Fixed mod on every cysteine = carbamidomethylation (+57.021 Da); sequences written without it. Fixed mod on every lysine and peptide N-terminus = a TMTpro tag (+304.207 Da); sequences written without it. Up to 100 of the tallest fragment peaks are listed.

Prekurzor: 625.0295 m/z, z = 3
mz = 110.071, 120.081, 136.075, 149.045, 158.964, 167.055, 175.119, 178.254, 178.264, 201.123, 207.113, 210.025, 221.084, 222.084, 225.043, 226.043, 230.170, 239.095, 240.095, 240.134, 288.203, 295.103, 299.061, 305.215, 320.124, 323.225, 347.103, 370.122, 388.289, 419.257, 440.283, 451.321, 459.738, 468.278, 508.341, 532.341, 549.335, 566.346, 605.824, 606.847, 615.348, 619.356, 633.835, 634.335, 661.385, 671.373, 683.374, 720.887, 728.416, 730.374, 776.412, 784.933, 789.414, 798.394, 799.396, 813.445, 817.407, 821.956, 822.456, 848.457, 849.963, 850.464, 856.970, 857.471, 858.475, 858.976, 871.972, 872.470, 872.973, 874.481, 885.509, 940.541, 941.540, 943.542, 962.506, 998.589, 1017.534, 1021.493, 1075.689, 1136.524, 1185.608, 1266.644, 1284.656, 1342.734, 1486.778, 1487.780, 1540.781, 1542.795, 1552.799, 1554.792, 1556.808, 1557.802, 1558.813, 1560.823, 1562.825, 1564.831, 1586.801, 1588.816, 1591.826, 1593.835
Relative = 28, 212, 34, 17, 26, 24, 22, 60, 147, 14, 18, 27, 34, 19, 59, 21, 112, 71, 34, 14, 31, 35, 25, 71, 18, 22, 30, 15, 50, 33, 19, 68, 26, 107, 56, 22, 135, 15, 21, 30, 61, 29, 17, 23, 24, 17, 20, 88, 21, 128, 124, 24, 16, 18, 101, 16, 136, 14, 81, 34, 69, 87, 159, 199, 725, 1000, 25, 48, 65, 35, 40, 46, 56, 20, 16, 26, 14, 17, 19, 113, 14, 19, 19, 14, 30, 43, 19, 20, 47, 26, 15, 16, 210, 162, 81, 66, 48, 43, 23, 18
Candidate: unknown
Measured neutral mass: 1872.067 Da

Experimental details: Species: Mus musculus. Recorded for this sample: material: heart. Protein digestion was performed with trypsin. Fragmentation by HCD; spectra measured on Orbitrap Fusion Lumos.